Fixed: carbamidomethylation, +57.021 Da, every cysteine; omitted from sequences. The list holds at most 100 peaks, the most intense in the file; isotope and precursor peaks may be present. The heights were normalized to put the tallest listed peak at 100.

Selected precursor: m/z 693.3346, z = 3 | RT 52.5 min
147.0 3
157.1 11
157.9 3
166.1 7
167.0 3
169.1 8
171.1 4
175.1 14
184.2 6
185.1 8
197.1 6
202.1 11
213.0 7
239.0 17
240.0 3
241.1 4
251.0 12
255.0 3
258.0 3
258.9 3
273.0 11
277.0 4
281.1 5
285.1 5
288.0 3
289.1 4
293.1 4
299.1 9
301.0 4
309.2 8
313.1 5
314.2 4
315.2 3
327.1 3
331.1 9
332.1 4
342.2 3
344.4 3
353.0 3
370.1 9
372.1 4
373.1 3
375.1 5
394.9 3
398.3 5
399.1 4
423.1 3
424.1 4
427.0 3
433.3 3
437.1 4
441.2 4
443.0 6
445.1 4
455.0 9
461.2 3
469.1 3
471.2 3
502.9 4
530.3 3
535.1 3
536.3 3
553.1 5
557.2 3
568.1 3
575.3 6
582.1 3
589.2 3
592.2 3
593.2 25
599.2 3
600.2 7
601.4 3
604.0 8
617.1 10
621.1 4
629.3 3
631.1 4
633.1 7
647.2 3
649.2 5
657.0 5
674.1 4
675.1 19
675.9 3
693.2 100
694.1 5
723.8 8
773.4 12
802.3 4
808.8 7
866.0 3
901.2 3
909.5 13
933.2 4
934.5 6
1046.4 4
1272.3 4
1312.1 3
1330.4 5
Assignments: 157.1 is y(1)-H2O | 169.1 is a(2) | 175.1 is y(1) | 197.1 is b(2) | 309.2 is y(5) 2+ | 313.1 is y(2)-H2O | 331.1 is y(2) | 398.3 is b(4) | 469.1 is b(5) | 568.1 is b(6) | 589.2 is y(10) 2+ | 593.2 is y(16)-H2O 3+ or y(16)-NH3 3+ | 600.2 is y(5)-NH3 | 617.1 is y(5) | 633.1 is y(11) 2+ | 674.1 is b(13) 2+ | 802.3 is y(7)-NH3
Peptide candidates:
1. VPSNAVVM[Oxidation]SNLMSDGNDRR, probability 0.98
Elemental formula: C82H140N28O31S2 | Calculated mass: 2076.9681 Da | Error: +6.7 ppm | Cleavages seen: 10 of 18 | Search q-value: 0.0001 | Protein: Uncharacterized protein ORF76 (ORF76, F1D198) | Order not fixed by the main ion series: V1-P2, S3-N4, V7-M8, N10-S13, G15-D17

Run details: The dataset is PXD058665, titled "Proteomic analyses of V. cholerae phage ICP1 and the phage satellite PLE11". Organisms in this study: Vibrio cholerae O1 biovar El Tor str. N16961 and Vibrio phage ICP1_2006_E. Sample conditions: strain: ICP1_2006_Dha_E deltaCRISPR deltacas2-3; material: purified ICP1 virions; genotype: PLE-negative host; treatment: infection with ICP1_2006_Dha_E deltaCRISPR deltacas2-3 at MOI 2.5. The protein sample was treated with trypsin for digestion. Acquisition: HCD on Orbitrap Fusion Lumos. Fragment tolerance: 0.5 m/z.